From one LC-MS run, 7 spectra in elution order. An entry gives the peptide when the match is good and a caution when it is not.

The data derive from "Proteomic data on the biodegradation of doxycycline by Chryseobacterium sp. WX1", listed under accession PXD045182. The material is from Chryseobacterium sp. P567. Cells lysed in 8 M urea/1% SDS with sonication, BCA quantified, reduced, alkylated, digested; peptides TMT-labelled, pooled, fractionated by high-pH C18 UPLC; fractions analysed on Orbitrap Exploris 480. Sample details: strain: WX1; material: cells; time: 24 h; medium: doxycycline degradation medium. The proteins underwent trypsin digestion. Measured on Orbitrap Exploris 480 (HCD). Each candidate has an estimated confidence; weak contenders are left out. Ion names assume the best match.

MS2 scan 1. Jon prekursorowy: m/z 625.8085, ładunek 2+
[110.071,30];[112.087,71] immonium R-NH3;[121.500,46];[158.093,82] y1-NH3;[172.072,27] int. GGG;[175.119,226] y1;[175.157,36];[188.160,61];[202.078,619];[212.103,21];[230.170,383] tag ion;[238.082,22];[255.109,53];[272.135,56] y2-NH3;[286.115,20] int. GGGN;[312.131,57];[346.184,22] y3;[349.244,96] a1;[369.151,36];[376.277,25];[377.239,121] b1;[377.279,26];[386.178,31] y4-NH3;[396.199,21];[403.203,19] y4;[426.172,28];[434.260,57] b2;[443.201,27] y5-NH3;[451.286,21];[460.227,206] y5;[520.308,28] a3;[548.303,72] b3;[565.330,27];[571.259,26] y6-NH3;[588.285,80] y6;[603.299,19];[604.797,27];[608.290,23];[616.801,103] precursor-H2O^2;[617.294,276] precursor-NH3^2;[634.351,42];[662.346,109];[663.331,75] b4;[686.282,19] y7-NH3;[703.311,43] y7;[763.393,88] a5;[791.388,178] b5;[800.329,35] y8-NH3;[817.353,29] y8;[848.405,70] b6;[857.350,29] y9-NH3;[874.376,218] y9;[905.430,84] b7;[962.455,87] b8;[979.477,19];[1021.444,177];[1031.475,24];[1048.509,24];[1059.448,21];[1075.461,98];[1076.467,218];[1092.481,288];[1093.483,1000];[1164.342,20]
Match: [TMT6plex]-FGNN[Deamidated]QGGGNR
ID confidence: 0.95
Close rivals: [TMT6plex]-FGNNQ[Deamidated]GGGNR - 0.05

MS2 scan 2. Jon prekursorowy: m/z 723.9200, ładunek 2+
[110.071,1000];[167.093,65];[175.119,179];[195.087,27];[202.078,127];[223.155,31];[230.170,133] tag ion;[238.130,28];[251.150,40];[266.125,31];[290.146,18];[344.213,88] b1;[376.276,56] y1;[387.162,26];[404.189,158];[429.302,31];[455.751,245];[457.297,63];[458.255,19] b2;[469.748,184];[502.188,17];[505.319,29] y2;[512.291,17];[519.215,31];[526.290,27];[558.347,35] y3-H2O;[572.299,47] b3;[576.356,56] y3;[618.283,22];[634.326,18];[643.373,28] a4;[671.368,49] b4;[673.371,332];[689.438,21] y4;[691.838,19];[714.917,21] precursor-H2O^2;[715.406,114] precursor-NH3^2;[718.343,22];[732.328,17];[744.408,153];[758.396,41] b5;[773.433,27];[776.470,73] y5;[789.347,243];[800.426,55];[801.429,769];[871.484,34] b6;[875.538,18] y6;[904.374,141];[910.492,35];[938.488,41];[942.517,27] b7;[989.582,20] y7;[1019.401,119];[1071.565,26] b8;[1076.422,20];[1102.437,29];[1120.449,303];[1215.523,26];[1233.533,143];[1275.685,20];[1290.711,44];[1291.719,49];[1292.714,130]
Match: [TMT6plex]-NNNVSIAEK[TMT6plex]
ID confidence: 0.90
Close rivals: none found

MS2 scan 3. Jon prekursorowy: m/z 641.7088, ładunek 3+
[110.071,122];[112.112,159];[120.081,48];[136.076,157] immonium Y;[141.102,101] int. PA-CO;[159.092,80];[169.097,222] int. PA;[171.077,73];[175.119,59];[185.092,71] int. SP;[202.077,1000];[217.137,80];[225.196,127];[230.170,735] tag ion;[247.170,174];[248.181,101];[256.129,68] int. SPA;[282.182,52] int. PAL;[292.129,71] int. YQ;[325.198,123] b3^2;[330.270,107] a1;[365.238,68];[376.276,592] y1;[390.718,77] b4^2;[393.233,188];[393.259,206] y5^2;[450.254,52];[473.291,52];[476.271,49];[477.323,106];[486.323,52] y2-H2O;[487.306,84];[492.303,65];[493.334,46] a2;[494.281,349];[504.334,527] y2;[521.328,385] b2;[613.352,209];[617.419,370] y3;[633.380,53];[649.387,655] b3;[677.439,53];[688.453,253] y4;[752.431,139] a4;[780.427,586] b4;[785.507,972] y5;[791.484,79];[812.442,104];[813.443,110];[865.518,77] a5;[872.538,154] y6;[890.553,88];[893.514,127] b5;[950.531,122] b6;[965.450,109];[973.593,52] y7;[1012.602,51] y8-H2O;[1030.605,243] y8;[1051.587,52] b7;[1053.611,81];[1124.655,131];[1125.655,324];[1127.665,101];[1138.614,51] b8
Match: K[TMT6plex]YQMIGTSPALQK[TMT6plex]
ID confidence: 0.99
Close rivals: none found

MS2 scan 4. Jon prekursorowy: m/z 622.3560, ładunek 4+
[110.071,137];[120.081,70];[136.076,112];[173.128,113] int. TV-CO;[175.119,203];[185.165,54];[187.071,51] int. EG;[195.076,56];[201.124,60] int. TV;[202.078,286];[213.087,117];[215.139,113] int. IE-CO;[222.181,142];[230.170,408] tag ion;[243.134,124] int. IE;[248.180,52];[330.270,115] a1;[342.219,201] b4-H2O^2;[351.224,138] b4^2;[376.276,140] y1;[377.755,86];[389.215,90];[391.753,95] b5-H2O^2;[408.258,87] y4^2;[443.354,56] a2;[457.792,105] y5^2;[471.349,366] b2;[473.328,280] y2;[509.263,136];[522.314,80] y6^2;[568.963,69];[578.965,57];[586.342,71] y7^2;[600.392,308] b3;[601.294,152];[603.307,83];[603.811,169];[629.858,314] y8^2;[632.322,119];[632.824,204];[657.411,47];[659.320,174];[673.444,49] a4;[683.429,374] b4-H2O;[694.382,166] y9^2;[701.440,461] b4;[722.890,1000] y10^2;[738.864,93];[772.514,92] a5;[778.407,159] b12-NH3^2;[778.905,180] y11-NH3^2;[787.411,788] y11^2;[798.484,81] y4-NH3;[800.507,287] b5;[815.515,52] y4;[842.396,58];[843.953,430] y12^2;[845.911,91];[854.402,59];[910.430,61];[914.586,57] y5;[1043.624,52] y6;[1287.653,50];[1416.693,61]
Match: K[TMT6plex]IETVLEGESQEVWRPK[TMT6plex]
ID confidence: 0.99
Close rivals: none found

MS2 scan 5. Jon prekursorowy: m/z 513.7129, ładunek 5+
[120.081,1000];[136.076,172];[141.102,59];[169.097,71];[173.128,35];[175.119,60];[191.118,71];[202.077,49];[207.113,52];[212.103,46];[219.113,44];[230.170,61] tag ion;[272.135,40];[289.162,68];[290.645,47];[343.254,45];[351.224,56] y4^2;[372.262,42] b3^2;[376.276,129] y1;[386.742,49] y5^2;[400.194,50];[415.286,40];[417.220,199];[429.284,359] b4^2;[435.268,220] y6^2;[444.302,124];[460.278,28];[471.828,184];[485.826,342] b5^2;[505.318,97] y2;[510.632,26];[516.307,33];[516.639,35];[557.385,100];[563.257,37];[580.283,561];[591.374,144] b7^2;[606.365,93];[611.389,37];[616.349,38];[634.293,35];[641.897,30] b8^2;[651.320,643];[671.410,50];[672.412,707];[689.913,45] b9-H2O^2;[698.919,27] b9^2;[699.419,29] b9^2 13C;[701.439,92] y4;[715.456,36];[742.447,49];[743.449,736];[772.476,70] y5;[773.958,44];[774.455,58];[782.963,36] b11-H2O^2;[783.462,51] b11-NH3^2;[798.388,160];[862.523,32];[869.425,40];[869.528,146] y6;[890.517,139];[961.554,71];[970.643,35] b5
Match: [TMT6plex]-K[TMT6plex]GVNLPNTNVSLPALT[Dehydrated]EK[TMT6plex]
ID confidence: 0.45
Close rivals: none found

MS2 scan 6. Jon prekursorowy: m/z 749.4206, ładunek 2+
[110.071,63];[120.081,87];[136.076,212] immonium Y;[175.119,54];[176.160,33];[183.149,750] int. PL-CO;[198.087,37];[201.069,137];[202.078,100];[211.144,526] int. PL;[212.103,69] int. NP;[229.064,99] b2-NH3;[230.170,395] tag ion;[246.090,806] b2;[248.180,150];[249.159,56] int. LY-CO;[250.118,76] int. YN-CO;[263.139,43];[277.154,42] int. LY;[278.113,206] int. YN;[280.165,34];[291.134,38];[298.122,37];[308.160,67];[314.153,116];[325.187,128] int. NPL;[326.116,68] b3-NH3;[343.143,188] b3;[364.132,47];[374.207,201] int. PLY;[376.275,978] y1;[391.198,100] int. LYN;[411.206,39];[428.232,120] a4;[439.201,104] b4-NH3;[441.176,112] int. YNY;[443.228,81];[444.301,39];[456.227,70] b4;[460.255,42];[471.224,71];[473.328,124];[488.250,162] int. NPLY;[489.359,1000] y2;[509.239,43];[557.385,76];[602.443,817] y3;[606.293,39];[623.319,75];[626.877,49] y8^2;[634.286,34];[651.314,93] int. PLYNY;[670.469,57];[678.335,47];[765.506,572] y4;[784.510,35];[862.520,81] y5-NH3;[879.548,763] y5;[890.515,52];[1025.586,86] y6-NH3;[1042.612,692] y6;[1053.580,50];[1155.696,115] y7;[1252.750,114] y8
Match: MNPLYNYLLK[TMT6plex]
ID confidence: 0.99
Close rivals: none found

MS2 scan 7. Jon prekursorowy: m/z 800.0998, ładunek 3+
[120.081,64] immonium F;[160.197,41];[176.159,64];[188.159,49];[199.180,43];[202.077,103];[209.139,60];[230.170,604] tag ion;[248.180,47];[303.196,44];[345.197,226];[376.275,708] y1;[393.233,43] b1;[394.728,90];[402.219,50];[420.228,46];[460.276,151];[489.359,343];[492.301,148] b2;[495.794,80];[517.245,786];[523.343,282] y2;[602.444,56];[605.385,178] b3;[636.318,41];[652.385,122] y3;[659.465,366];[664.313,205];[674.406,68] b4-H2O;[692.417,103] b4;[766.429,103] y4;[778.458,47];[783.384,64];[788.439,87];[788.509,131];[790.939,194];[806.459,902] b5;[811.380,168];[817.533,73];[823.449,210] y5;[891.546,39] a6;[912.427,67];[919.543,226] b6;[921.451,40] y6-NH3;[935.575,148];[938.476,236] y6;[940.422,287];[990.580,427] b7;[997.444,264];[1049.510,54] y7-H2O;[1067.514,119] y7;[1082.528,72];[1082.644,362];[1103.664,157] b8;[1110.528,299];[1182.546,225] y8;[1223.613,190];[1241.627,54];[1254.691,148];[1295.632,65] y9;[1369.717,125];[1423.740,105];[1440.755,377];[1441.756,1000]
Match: [TMT6plex]-YVISNIALIDEN[Deamidated]GNEFK[TMT6plex]
ID confidence: 0.98
Close rivals: none found